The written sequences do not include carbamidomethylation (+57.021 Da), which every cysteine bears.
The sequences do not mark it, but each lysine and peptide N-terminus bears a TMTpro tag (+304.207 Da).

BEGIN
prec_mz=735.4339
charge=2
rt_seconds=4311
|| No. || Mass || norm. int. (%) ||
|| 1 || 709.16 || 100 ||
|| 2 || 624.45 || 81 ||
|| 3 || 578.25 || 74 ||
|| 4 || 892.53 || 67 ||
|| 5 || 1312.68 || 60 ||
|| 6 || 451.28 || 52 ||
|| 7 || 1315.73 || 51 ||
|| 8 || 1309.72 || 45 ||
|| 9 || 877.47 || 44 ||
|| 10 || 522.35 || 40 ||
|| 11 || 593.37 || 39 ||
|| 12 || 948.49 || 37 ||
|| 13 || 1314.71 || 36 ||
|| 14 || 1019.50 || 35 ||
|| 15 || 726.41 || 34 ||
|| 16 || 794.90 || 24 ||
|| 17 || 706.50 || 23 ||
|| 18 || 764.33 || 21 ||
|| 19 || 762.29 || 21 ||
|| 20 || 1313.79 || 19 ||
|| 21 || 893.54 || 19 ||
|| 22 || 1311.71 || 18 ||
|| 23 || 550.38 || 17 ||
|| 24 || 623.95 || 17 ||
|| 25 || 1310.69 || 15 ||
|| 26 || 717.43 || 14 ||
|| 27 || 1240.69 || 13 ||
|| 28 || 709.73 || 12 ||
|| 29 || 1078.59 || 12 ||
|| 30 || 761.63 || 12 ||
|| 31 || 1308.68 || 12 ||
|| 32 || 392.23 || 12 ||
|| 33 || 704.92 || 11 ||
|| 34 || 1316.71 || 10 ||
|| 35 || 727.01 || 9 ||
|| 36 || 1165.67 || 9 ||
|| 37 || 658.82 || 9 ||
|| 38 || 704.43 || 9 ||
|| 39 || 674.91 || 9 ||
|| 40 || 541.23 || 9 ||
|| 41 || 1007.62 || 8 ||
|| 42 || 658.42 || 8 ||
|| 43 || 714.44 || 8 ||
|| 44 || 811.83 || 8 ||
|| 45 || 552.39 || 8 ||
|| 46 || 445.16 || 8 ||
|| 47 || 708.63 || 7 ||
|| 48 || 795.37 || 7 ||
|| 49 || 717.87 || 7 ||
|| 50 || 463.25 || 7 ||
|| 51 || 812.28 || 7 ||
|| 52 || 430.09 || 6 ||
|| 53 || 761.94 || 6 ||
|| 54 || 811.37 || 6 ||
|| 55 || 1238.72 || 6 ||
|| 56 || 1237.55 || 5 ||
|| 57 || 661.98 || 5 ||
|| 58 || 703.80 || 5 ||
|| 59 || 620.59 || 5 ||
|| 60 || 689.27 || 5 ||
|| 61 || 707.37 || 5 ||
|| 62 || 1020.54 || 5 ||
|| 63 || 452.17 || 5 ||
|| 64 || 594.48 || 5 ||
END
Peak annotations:
  392.23 b1+
  445.16 b2-H2O+
  451.28 y1+
  452.17 y1+ M+1
  463.25 b2+
  522.35 y2+
  550.38 a3+
  578.25 b3+
  593.37 y3+
  594.48 y3+ M+1
  706.50 y4+
  707.37 y4+ M+1
  726.41 precursor-H2O++
  764.33 b4+
  877.47 b5+
  892.53 y5+
  893.54 y5+ M+1
  948.49 b6+
  1007.62 y6+
  1019.50 b7+
  1020.54 b7+ M+1
  1078.59 y7+
Ranking:
1. SADWLAAK	secure, 99%
Modified residues: only the fixed ones | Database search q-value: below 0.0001 | From protein: Acetylornithine deacetylase/Succinyl-diaminopimelate desuccinylase-related deacylase (KY5_5305, A0A291QFT8) | Position in protein: 53-60 | Species: Streptomyces formicae

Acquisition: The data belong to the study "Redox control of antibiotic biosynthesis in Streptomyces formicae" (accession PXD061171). The sample analysed here came from Streptomyces formicae. Recorded for this sample: material: whole-cell biomass; medium: SFM agar; time: 5 days growth. Protease: trypsin. MS instrument: Orbitrap Eclipse | fragmentation: CID. Expect fragment mass errors of up to 0.5 m/z.